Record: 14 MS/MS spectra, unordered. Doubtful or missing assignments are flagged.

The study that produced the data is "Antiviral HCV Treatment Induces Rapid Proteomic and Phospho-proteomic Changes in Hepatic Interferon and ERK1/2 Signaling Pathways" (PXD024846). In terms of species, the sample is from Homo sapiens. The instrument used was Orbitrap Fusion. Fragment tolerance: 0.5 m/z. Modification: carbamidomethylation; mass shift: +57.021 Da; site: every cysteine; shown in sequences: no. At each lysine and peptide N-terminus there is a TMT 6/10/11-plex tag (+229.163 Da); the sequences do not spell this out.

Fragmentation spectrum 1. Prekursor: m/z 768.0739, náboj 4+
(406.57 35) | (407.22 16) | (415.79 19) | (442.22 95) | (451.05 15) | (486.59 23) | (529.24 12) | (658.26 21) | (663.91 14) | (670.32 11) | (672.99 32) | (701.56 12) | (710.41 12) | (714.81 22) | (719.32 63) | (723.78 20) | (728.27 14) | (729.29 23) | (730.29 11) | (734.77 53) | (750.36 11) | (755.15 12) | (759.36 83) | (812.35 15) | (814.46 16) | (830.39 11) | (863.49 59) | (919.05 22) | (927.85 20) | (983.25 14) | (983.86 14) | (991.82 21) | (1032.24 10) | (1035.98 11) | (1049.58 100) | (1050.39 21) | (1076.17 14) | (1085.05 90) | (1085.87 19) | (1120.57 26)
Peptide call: SPDEATAADQESEDDLSAS[+79.9663]RTS[+79.9663]LER
Posterior probability: 0.15
Could also be: SPDEATAADQESEDDLS[+79.9663]ASRTS[+79.9663]LER, 0.15; SPDEATAADQESEDDLS[+79.9663]AS[+79.9663]RTSLER, 0.10; SPDEATAADQESEDDLSASRT[+79.9663]S[+79.9663]LER, 0.10
The doubt is over which residue is modified.
Fragment assignments under the best match:
| m/z | ion |
|---|---|
| 1049.58 | y17^2+ |
| 1085.05 | y18^2+ |
| 863.49 | y14^2+ |
| 672.99 | b11^2+ |
| 1120.57 | y19^2+ |
| 729.29 | b5 |
| 658.26 | b4 |
| 991.82 | y16^2+ |
| 723.78 | y18^3+ |
| 927.85 | y15^2+ |
| 814.46 | y14-98^2+ |
| 812.35 | b6-18 |
| 529.24 | b3 |
| 830.39 | b6 |
| 730.29 | b5 13C |
| 1035.98 | y18-98^2+ |

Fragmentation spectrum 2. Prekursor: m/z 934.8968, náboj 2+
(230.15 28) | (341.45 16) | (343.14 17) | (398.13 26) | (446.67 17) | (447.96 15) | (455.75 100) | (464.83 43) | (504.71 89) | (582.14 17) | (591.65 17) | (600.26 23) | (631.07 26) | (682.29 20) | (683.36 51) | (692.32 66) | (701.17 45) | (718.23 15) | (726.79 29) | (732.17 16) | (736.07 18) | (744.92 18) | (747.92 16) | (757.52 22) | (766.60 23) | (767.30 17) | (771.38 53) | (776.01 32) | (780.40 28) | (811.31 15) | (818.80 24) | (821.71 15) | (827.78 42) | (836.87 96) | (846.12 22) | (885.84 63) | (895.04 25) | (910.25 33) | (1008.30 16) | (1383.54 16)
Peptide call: unassigned

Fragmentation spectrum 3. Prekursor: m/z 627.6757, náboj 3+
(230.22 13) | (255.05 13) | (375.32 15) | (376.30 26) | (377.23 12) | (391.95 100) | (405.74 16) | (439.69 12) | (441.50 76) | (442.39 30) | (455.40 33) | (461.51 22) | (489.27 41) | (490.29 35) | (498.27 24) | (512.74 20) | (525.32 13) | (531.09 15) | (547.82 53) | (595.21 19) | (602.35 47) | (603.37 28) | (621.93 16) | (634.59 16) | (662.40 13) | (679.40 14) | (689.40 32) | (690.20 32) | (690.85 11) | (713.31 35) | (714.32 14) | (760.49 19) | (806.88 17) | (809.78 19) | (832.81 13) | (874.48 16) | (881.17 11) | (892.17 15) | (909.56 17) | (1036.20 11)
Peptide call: DADLS[+79.9663]PVNASIIK
Posterior probability: 0.99
Calculated mass: 1880.0062 Da
Precursor mass error: -0.5 ppm
Explained intensity: 41%
Fragment assignments:
| m/z | ion |
|---|---|
| 547.82 | b9-98^2+ |
| 602.35 | y3 |
| 489.27 | y2 |
| 713.31 | b5-98 |
| 455.40 | b7-98^2+ |
| 689.40 | y4 |
| 376.30 | y1 |
| 512.74 | b8-98^2+ |
| 595.21 | prec-98^3+ |
| 760.49 | y5 |
| 405.74 | b6-98^2+ |
| 874.48 | y6 |
| 621.93 | prec-18^3+ |
| 531.09 | b3 |
| 714.32 | b5-98 13C |

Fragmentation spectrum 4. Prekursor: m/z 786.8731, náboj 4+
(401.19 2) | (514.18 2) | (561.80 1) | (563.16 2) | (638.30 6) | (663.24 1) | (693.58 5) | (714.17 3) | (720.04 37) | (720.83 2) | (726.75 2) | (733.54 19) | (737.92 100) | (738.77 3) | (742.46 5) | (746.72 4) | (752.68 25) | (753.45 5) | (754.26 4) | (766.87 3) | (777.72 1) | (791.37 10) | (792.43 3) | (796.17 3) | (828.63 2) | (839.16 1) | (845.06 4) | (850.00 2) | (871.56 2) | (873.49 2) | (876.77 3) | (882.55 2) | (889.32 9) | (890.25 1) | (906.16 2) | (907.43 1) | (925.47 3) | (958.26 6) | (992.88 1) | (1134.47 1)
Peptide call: unassigned

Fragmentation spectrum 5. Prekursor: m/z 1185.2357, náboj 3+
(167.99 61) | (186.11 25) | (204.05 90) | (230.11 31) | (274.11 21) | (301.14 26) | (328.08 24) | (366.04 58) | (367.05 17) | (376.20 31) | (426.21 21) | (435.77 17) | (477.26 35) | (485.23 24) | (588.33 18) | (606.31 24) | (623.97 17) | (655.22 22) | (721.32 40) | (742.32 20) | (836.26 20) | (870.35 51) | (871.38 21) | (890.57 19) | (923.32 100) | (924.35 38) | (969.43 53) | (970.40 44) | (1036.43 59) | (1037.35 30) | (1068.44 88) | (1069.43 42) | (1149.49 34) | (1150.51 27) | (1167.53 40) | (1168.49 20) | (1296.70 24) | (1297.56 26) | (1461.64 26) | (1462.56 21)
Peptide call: APQESQVVVEGGSGEGQGS[+79.9663]PSQLLSDDETK
Posterior probability: 0.80
Could also be: APQESQVVVEGGS[+79.9663]GEGQGSPSQLLSDDETK, 0.10; APQESQVVVEGGSGEGQGSPS[+79.9663]QLLSDDETK, 0.05
The doubt is over which residue is modified.
Fragment assignments under the best match:
| m/z | ion |
|---|---|
| 923.32 | y6 |
| 1068.44 | b8 |
| 1036.43 | y7 |
| 969.43 | b7 |
| 870.35 | b6 |
| 1069.43 | b8 13C |
| 721.32 | y4 |
| 1167.53 | b9 |
| 924.35 | y6 13C |
| 477.26 | y2 |
| 1149.49 | y8 |
| 376.20 | y1 |
| 1037.35 | y7 13C |
| 1461.64 | y11 |
| 301.14 | b1 |
| 1296.70 | b10 |
| 485.23 | b7^2+ |
| 606.31 | y3 |
| 328.08 | b4^2+ |
| 655.22 | b4 |
| 1462.56 | y11 13C |
| 871.38 | b6 13C |
| 1168.49 | b9 13C |
| 742.32 | b5 |
| 836.26 | y5 |
| 588.33 | y3-18 |
| 435.77 | b6^2+ |

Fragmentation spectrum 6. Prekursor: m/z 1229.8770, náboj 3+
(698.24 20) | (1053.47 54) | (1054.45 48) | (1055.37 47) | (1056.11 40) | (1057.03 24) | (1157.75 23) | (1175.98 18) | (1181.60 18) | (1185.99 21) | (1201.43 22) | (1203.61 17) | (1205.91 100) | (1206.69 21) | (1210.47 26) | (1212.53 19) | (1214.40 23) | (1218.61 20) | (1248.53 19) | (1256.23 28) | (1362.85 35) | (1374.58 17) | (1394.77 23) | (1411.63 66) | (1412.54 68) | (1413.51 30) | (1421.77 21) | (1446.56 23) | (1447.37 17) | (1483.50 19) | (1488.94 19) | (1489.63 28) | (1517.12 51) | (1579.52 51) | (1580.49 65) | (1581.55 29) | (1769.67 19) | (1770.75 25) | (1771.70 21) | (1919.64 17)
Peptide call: no reliable match

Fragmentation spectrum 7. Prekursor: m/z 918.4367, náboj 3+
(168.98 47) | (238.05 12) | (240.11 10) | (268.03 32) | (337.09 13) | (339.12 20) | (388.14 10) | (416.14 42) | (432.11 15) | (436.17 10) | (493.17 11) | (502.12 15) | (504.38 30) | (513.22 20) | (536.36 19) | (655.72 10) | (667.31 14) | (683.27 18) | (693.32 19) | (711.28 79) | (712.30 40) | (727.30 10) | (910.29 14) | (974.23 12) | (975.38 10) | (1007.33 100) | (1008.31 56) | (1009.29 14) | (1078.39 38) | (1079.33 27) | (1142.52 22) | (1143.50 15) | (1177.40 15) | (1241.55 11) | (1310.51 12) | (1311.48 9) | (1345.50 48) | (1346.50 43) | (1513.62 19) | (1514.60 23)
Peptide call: no reliable match

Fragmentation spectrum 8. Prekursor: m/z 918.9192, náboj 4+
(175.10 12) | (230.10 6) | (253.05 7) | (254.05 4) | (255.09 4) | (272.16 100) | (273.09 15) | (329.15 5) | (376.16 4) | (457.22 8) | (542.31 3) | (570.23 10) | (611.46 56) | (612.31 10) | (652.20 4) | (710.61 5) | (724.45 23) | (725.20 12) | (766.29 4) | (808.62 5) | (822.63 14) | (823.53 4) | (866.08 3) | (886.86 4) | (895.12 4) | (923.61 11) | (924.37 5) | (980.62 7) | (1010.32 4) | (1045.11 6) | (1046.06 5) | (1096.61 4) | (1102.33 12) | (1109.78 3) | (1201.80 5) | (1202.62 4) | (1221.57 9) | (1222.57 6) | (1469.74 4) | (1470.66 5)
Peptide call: VQIPVSRPDPEPVSDNEEDS[+79.9663]YDEEIHDPR
Posterior probability: 0.90
Could also be: VQIPVSRPDPEPVSDNEEDSY[+79.9663]DEEIHDPR, 0.05
The doubt is over which residue is modified.
Calculated mass: 3671.6467 Da
Precursor mass error: +0.3 ppm
Explained intensity: 69%
Fragment assignments under the best match:
| m/z | ion |
|---|---|
| 272.16 | y2 |
| 611.46 | b9^2+ |
| 724.45 | b11^2+ |
| 822.63 | b13^2+ |
| 175.10 | y1 |
| 923.61 | b15^2+ |
| 570.23 | b3 |
| 1221.57 | b9 |
| 457.22 | b2 |
| 980.62 | b16^2+ |
| 1222.57 | b9 13C |
| 1045.11 | b17^2+ |
| 329.15 | b1 |
| 1201.80 | b20-98^2+ |
| 1469.74 | b24-98^2+ |
| 1010.32 | y8 |
| 866.08 | b14^2+ |
| 542.31 | a3 |

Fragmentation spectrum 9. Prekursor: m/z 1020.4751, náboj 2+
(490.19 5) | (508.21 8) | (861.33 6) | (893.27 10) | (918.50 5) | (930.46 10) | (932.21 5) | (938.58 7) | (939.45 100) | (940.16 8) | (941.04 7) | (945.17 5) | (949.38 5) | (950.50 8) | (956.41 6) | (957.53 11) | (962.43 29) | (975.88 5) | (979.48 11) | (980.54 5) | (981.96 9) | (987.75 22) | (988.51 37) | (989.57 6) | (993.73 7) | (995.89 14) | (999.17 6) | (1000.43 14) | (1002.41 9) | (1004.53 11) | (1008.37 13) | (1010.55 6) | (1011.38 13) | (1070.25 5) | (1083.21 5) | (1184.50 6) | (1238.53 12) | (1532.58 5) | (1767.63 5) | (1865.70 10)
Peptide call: no peptide assigned

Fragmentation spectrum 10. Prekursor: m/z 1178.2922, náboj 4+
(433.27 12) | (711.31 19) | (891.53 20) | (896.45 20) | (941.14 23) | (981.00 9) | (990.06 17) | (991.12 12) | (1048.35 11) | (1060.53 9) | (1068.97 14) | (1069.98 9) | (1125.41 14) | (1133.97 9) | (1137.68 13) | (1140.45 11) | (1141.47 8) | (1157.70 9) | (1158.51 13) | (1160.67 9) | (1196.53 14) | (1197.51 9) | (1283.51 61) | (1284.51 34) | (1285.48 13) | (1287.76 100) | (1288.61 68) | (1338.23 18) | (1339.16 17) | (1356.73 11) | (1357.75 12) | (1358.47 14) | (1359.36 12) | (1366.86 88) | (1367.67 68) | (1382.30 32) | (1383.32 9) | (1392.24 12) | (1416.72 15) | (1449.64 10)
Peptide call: none found

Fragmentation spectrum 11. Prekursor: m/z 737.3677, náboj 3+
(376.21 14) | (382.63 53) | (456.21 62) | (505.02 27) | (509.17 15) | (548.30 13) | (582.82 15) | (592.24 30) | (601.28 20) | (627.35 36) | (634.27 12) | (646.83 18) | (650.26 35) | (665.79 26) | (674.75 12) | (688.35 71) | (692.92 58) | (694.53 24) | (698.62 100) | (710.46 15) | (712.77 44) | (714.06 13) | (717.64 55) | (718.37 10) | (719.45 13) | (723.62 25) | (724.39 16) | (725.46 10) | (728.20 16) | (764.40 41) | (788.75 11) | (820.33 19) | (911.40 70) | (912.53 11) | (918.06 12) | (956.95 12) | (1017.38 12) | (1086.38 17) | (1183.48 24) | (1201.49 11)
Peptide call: GNLLHFPSS[+79.9663]QGEEEK
Posterior probability: 0.90
Could also be: GNLLHFPS[+79.9663]SQGEEEK, 0.05
The doubt is over which residue is modified.
Calculated mass: 2209.0822 Da
Precursor mass error: -0.4 ppm
Explained intensity: 50%
Fragment assignments under the best match:
| m/z | ion |
|---|---|
| 911.40 | b6 |
| 456.21 | b6^2+ |
| 382.63 | b5^2+ or y4^2+ |
| 764.40 | b5 |
| 627.35 | b4 |
| 650.26 | y9^2+ |
| 505.02 | b7^2+ |
| 723.62 | y10^2+ |
| 601.28 | y9-98^2+ |
| 820.33 | y5 |
| 646.83 | b10-98^2+ |
| 582.82 | b9-98^2+ |
| 509.17 | y7-98^2+ |
| 376.21 | y1 |
| 548.30 | b8^2+ |
| 634.27 | y3 |
| 1017.38 | y7-98 |
| 674.75 | y10-98^2+ |
| 918.06 | b14^2+ |
| 912.53 | b6 13C |
| 1201.49 | y9-98 |
| 788.75 | b12^2+ |

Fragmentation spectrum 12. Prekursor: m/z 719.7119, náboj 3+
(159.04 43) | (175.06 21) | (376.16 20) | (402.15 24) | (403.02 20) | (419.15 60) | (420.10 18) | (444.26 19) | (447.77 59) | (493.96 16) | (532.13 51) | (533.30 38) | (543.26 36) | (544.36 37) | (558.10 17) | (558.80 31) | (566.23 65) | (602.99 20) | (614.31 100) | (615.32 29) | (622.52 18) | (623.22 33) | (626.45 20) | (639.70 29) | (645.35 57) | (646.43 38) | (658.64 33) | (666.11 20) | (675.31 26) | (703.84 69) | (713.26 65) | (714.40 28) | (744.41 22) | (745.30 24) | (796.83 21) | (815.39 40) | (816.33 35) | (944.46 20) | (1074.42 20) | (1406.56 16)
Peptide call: TIVAVGS[+79.9663]M[+15.9949]EEAVILPFR
Posterior probability: 0.99
Calculated mass: 2156.1155 Da
Precursor mass error: -0.8 ppm
Explained intensity: 42%
Fragment assignments:
| m/z | ion |
|---|---|
| 614.31 | b4 |
| 419.15 | y3 |
| 645.35 | y5 |
| 532.13 | y4 |
| 815.39 | y7 |
| 543.26 | b3 |
| 623.22 | b10-98^2+ |
| 558.80 | b9-98^2+ |
| 615.32 | b4 13C |
| 402.15 | y3-17 |
| 744.41 | y6 |
| 175.06 | y1 |
| 944.46 | y8 |
| 444.26 | b2 |
| 420.10 | y3 13C |
| 493.96 | b8-98^2+ |

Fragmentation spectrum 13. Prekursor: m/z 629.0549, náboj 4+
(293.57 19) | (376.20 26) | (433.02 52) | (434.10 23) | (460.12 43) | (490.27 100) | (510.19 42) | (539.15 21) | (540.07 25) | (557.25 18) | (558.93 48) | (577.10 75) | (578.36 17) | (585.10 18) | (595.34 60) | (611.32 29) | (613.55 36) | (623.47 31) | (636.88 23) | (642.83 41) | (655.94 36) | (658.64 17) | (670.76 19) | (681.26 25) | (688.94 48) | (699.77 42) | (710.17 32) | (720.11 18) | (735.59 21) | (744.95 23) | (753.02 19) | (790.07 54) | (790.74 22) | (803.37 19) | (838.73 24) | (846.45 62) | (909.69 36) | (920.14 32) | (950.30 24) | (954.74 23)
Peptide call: unknown

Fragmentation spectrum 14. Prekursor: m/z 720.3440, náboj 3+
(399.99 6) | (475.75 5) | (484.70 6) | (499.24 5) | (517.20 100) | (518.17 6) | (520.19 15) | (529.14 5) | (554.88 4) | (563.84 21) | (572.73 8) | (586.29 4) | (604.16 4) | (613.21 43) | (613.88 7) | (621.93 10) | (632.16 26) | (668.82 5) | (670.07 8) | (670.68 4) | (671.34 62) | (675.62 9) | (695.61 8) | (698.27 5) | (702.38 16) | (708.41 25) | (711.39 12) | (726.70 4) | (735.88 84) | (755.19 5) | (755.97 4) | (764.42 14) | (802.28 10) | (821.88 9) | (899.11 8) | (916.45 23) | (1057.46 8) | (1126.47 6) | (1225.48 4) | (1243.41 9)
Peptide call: unassigned